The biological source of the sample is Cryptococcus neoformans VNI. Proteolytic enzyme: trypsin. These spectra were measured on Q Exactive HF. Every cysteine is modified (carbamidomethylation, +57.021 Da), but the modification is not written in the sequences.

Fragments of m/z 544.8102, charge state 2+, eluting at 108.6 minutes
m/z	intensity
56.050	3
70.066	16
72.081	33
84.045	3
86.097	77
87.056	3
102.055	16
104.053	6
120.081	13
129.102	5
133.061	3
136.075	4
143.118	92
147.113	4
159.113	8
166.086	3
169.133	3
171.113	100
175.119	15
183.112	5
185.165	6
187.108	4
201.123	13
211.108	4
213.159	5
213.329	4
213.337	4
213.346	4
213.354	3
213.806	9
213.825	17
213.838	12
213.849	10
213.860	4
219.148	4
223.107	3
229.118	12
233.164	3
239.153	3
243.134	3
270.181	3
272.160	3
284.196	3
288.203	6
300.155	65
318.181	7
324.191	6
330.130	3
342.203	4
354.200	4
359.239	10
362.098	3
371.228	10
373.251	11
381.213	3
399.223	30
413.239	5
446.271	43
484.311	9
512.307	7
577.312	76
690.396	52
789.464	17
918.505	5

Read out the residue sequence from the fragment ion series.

Since the precursor at m/z 544.8102 has charge 2+, its neutral mass is 1087.606 Da.

The y-ion series, read from the C-terminus, with a start of 19.018 (water plus a proton):
y1 175.119: +156.101 = R
y2 288.203: +113.084 = L/I
y3 359.239: +71.036 = A
y4 446.271: +87.032 = S
y5 577.312: +131.041 = M
y6 690.396: +113.084 = L/I
y7 789.464: +99.068 = V
y8 918.505: +129.041 = E
MH+ minus the last y ion: 170.11 = a gap (could be A + V, or G + L/I, in either order)

In the b series, reading runs from the N-terminus and begins at a proton (1.007):
b2 171.113: +170.106 = a gap (could be A + V, or G + L/I, in either order)
b3 300.155: +129.042 = E
b4 399.223: +99.068 = V
b5 512.307: +113.084 = L/I

What the steps support is [170.106 Da]EVLMSALR; they leave the rest open. L = Leu or Ile.

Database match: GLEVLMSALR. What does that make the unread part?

The gap of 170.106 is GL, calculated 170.106.
Its calculated mass is 1087.606 Da, and the precursor gives 1087.606.

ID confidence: 0.99
Interpreted peaks:
175.119	y1
288.203	y2
359.239	y3
446.271	y4
577.312	y5
690.396	y6
789.464	y7
918.505	y8
171.113	b2
300.155	b3
399.223	b4
512.307	b5
381.213	b4-H2O
143.118	a2
272.160	a3
371.228	a4
484.311	a5
185.165	int(VL-CO)
201.123	int(EV-CO)
211.108	int(EV-H2O)
213.159	int(VL)
229.118	int(EV)
243.134	int(LE)
324.191	int(LEV-H2O)
342.203	int(LEV)
72.081	V immonium
84.045	E-H2O immonium
86.097	L/I immonium
102.055	E immonium
104.053	M immonium